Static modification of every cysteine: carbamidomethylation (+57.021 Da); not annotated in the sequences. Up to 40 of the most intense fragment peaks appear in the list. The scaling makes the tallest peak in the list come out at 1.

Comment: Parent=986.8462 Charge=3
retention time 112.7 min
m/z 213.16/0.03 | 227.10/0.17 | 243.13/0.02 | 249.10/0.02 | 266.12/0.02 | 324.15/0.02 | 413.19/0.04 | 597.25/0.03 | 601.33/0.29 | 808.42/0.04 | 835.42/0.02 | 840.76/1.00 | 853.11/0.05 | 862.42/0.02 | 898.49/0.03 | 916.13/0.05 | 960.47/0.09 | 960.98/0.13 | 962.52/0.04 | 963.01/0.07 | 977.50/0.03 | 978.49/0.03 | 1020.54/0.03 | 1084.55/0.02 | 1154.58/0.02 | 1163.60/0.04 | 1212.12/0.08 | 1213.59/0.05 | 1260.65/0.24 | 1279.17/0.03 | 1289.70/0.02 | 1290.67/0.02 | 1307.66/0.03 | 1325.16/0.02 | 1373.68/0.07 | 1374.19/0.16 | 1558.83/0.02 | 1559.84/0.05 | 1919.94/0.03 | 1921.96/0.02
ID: VLPEPPSAEDQLWTAPELLRDPSLER (0.90)
Mods: none
Elemental formula: C132H208N34O43
Monoisotopic mass: 2957.5135 Da
Explained intensity: 38%
Bonds covered: 9 of 25
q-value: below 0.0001
Taxon: Mus musculus
Measured neutral mass: 2957.517 Da
Marked peaks: y5 (601.33), y15++ (898.49), y16++ +Q (962.52), y18++ +ED (1084.55), y20++ +SA (1163.60), y21++ +P (1212.12), y22++ +P (1260.65), y23++ +E (1325.16), y24++ +P (1373.68), y24+++ (916.13), b2 +VL (213.16), y20-H2O++ (1154.58), internal-PEP (324.15), internal-PPSAED (597.25), y16++ isotope (963.01), y24++ isotope (1374.19)

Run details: Taxonomy: Mus musculus. Frozen retinas ground in liquid nitrogen, lysed in SDC buffer, reduced with TCEP, alkylated with chloroacetamide, digested with Lys-C and trypsin, desalted on C18; label-free DDA LC-MS/MS on Q Exactive, MaxQuant/MaxLFQ quantification. Peptides were generated by digestion with trypsin. Setup: Q Exactive, HCD.